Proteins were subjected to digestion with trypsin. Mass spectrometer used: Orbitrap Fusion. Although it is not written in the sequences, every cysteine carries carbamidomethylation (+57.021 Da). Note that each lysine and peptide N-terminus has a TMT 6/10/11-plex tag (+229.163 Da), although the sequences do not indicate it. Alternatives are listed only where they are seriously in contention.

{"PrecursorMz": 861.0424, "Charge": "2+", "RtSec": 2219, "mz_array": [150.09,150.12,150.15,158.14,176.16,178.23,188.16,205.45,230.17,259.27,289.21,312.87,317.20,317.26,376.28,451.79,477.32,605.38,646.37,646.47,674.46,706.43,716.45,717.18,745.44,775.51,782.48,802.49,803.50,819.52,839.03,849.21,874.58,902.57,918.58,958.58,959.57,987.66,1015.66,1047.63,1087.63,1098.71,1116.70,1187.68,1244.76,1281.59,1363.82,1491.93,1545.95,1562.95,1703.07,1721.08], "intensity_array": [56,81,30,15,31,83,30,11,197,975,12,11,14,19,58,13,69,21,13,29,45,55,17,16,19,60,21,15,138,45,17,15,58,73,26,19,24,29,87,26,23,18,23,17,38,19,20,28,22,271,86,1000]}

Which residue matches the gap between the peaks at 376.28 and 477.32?
The residue matching the gap of 101.04 is threonine (T), residue mass 101.05.

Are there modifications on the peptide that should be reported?
The answer is no.

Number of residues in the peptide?
Its length is 9 residues.

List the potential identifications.
SKEVLTQTK, probability 0.99

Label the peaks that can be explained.
1721.08  precursor
230.17  whole tag
803.50  b3
1015.66  b5
902.57  b4
477.32  y2
775.51  a3
376.28  y1
874.58  a4
706.43  y4
674.46  b2
819.52  y5
1244.76  b7
987.66  a5
646.47  a2
918.58  y6
1047.63  y7
1116.70  b6
605.38  y3
802.49  y5-NH3
317.20  b1
451.79  b4²⁺
289.21  a1

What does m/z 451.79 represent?
It is b4²⁺ at m/z 451.79: the first 4 residues (SKEV), charge 2+.

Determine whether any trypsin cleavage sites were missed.
Uncut after K2; total 1.